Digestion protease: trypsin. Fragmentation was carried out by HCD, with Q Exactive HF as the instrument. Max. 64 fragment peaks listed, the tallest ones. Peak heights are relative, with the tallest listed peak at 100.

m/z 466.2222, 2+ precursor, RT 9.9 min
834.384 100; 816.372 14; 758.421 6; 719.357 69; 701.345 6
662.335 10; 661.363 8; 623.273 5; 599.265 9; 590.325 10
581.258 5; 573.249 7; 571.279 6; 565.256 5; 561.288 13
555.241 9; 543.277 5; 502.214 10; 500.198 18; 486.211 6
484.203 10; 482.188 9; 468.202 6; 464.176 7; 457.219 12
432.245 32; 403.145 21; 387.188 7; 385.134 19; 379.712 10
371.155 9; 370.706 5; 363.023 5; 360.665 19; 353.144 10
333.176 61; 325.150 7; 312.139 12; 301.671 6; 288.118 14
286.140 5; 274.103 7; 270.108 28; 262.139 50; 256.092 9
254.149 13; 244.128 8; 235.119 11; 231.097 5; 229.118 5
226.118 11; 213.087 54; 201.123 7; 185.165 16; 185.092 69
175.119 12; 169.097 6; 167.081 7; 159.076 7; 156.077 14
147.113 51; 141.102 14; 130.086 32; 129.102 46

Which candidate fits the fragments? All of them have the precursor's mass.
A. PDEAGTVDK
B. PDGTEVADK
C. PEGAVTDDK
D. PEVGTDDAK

B

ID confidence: 99%
Peak annotations:
129.10: y1-H2O
130.09: y1-NH3
147.11: y1
159.08: GT internal
185.09: a2
201.12: EV-CO internal
213.09: b2
229.12: EV internal
231.10: TE internal
244.13: y2-H2O
256.09: DGT-H2O internal
262.14: y2
270.11: b3
274.10: DGT internal
286.14: VAD internal
288.12: GTE internal
333.18: y3
353.14: b4-H2O
371.16: b4
387.19: GTEV internal
403.15: DGTE internal
432.25: y4
457.22: parent-H2O++
482.19: b5-H2O
500.20: b5
543.28: y5-H2O
561.29: y5
581.26: b6-H2O
599.27: b6
662.34: y6
701.35: y7-H2O
719.36: y7
816.37: y8-H2O
834.38: y8